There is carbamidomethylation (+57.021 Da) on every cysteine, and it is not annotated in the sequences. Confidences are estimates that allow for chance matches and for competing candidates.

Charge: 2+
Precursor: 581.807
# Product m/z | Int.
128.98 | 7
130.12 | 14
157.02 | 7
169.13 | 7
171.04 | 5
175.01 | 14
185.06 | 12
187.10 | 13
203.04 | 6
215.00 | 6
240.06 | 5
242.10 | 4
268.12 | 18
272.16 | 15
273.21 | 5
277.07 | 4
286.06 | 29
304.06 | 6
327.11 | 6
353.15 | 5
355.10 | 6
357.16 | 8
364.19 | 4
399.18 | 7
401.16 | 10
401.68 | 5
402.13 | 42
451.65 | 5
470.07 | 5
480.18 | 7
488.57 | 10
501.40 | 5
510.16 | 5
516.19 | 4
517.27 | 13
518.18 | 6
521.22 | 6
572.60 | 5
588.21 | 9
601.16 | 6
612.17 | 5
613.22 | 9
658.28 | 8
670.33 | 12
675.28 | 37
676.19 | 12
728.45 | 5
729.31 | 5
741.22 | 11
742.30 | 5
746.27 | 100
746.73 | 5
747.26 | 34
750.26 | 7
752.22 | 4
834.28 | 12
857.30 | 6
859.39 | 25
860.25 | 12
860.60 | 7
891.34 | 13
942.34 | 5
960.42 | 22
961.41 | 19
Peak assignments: 402.13 -> y4, 517.27 -> y5, 588.21 -> y6, 675.28 -> y7, 746.27 -> y8, 859.39 -> y9, 960.42 -> y10, 203.04 -> b2, 304.06 -> b3, 157.02 -> y1-H2O, 215.00 -> y2-NH3, 658.28 -> y7-NH3, 942.34 -> y10-H2O, 185.06 -> b2-H2O, 286.06 -> b3-H2O, 399.18 -> b4-H2O, 175.01 -> y1 or a2, 518.18 -> y5 isotope, 676.19 -> y7 isotope, 860.25 -> y9 isotope
Candidates, best first:
#1 TTTIASADLGGR [high]
Formula: C47H83N15O19; Share of listed intensity explained: 51%; Protein match: Phycobilisome protein (Tery_0983, Q117G1); Species: Trichodesmium erythraeum; Specificity: one end was not made by the enzyme; Order taken from the database: L9-R12

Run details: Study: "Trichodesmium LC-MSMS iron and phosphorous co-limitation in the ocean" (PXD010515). Sample source (organism): Trichodesmium erythraeum IMS101. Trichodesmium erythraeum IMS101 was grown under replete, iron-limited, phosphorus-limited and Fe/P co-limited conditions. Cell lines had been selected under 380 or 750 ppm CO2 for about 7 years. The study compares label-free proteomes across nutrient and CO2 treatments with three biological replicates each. Recorded for this sample: strain: IMS101. Protein cleavage by trypsin. Tandem mass spectra were obtained on Orbitrap Fusion. Expect fragment mass errors of up to 0.5 m/z.